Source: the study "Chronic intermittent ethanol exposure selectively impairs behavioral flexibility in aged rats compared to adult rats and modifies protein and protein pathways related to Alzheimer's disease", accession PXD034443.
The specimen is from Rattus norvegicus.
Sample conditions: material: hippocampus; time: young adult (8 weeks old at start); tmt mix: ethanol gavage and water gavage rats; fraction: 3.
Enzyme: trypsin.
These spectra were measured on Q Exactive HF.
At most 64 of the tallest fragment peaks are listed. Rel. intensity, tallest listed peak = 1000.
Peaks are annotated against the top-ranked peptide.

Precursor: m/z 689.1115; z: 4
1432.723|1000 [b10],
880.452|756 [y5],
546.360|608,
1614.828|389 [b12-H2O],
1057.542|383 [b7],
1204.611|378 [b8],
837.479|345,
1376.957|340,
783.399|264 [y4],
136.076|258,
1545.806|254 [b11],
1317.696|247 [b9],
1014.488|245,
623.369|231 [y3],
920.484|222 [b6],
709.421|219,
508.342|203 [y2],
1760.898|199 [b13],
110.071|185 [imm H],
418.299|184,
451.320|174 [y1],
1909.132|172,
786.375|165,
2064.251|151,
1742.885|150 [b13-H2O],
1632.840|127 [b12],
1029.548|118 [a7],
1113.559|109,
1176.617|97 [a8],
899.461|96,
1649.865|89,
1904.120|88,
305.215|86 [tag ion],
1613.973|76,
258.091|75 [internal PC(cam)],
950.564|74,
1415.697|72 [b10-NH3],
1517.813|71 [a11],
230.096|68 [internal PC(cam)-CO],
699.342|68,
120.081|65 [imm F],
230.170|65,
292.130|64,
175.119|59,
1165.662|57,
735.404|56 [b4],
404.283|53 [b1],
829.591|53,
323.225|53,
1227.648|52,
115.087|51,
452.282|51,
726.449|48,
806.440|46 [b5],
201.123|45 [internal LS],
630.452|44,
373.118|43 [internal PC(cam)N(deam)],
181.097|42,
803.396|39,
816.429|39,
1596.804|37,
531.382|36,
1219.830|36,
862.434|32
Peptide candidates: {"(tmtpro)-VMAEANHFIDLSQIPC(cam)N(deam)GK(tmtpro)": "99%"}
Molecular formula: C108[13C]14H195N27[15N]4O36S2; Monoisotopic mass: 2752.4174 Da; Intensity explained: 59%; Source protein: UDP-N-acetylglucosamine--peptide N-acetylglucosaminyltransferase 110 kDa subunit (Ogt, P56558); Protein positions: 595-613; Taxon: Rattus norvegicus; Order not fixed by the main ion series: M2-E4